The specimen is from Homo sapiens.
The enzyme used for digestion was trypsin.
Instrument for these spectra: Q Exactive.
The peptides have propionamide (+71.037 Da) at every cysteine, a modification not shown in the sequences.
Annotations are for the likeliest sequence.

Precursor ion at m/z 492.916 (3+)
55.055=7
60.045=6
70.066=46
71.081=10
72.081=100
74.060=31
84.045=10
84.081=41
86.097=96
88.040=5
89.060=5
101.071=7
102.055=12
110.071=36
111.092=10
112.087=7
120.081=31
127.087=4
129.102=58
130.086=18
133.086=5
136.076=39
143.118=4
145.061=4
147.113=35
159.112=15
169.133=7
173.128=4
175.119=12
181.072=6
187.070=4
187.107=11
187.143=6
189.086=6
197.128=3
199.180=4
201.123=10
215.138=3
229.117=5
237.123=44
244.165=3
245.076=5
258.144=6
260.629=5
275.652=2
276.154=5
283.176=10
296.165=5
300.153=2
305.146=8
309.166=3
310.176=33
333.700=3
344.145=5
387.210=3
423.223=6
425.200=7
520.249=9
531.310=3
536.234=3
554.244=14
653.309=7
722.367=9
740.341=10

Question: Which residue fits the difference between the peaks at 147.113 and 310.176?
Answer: Observed difference: 163.063. Matching residue: tyrosine (Y). Residue mass: 163.063.

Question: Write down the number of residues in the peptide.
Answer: Number of residues: 12.

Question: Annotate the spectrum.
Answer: Imm-S at 60.045; Imm-V at 72.081; y1^2 at 74.060; Imm-E-H2O at 84.045; Imm-K-NH3 at 84.081; Imm-L/I at 86.097; Imm-D at 88.040; Imm-E at 102.055; Imm-H at 110.071; y1-H2O at 129.102; y1-NH3 at 130.086; Imm-Y at 136.076; y1 at 147.113; int(SV-CO) at 159.112; int(VT-CO) at 173.128; b1 at 181.072; int(SV) at 187.107; int(TS) at 189.086; int(VT) at 201.123; int(LD) at 229.117; int(ED) at 245.076; b4-NH3^2 at 260.629; b2 at 309.166; y2 at 310.176; int(VED) at 344.145; y3 at 425.200; b4-NH3 at 520.249; y4-H2O at 536.234; y4 at 554.244; y5 at 653.309; y6 at 740.341

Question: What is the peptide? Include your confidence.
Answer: (carb)-HKLDVTSVEDYK, probability 0.85

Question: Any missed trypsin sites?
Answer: 1 skipped, after K2.